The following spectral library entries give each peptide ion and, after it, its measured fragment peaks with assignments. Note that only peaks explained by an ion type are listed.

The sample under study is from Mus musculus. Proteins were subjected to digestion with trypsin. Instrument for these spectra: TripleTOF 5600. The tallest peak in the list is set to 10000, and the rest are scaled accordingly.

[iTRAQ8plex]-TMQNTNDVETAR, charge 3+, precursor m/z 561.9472
```text
175.12 | 7348 y1
229.13 | 5565 y2-17
330.16 | 6722 int VET
406.26 | 5326 b1
476.25 | 5565 y4
537.30 | 5581 b2
575.33 | 5326 y5
690.35 | 4438 y6
762.37 | 4917 b4-17
787.36 | 2663 y7-17
804.38 | 10000 y7
1002.47 | 6297 y9-17
1019.47 | 2014 y9
```
Match confidence: high, 99%

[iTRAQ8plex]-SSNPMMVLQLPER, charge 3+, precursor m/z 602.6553
```text
104.05 | 215 immonium M
112.09 | 162 immonium R-17
158.09 | 341 y1-17
175.12 | 1460 y1
185.16 | 168 int VL-28
201.11 | 345 y3^2+
203.12 | 435 int MV-28
213.16 | 181 int VL
229.10 | 345 int PM
231.11 | 370 int MV
242.15 | 662 int LQ
287.14 | 220 y2-17
304.17 | 210 y2
341.22 | 216 int VLQ
344.20 | 181 int MVL
355.24 | 150 int LQL
384.19 | 1661 y3-17
392.24 | 766 b1
401.21 | 1710 y3
461.27 | 474 b2-18
479.27 | 532 b2
497.28 | 331 y4-17
514.30 | 1553 y4
565.33 | 259 a3
575.31 | 1001 b3-18
593.32 | 10000 b3
625.33 | 487 y5-17
642.36 | 1842 y5
690.37 | 486 b4
755.44 | 2776 y6
793.41 | 631 a5
803.41 | 135 b5-18
804.39 | 201 b5-17
821.41 | 2472 b5
854.51 | 2285 y7
952.45 | 942 b6
985.54 | 3186 y8
1051.52 | 241 b7
1116.59 | 129 y9
```
Match confidence: high, 99%